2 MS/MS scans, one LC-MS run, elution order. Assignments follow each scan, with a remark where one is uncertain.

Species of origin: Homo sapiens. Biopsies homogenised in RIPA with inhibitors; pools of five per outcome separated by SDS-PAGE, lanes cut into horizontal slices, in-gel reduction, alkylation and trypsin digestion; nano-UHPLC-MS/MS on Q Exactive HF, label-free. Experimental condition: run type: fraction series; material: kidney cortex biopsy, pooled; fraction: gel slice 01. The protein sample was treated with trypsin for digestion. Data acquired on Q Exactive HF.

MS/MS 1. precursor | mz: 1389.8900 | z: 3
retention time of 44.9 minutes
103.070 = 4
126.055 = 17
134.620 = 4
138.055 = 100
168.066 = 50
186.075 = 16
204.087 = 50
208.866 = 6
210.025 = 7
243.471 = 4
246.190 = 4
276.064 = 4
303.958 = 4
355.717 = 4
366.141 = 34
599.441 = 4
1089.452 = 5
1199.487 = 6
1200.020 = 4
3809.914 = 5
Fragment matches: no assignments
Likeliest peptide: unknown

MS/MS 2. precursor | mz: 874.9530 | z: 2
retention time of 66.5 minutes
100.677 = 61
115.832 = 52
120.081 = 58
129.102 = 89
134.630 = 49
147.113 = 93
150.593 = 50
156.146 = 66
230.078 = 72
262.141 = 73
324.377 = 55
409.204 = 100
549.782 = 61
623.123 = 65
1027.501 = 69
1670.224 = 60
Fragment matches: y1 +K = 147.11, y2 +D = 262.14, y3 +F = 409.20, b2 +DN = 230.08, b8 = 1027.50, y1-H2O = 129.10, imm F = 120.08
Likeliest peptide: DNINWLRDVTIFDK
Confidence: 90%